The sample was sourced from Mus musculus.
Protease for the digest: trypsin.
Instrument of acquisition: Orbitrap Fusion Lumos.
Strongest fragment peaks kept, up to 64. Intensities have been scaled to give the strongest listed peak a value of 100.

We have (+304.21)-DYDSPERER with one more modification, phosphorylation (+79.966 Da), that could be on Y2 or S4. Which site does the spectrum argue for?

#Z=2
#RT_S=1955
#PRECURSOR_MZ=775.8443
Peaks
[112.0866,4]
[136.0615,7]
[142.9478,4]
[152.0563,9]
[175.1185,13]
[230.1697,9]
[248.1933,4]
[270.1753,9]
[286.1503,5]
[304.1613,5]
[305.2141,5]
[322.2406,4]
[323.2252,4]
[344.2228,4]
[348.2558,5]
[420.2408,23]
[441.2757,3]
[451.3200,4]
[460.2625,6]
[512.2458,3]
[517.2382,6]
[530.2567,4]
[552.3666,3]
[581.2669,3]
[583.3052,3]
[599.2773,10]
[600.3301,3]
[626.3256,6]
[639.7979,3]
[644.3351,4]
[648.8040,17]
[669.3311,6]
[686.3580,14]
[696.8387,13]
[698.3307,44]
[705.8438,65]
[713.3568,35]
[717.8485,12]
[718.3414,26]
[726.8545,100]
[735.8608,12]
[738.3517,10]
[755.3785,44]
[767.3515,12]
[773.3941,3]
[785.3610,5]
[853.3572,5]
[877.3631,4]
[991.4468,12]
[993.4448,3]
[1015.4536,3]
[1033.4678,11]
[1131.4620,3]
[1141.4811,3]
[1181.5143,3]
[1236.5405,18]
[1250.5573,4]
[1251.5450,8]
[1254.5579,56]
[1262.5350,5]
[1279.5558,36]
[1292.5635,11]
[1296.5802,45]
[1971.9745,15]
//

Site = S4; peptide = (+304.21)-DYDS(+79.97)PERER. b2 at 583.3052, b3 at 698.3307 and y6 at 853.3572 can be matched with the modification on S4, but not with it on Y2.

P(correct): 0.99
Fragment matches: 726.8545: precursor-H3PO4²⁺, 755.3785: y6-H3PO4, 698.3307: b3, 420.2408: b1, 686.3580: y5, 175.1185: y1, 767.3515: b4-H3PO4, 1033.4678: y8-H3PO4, 460.2625: y3, 669.3311: y5-NH3, 517.2382: y8-H3PO4²⁺, 853.3572: y6, 304.1613: y2, 305.2141: intact tag, 286.1503: y2-H2O, 112.0866: imm. R-NH3, 512.2458: int PERE, 583.3052: b2, 639.7979: b8-H3PO4²⁺, 993.4448: b6-H3PO4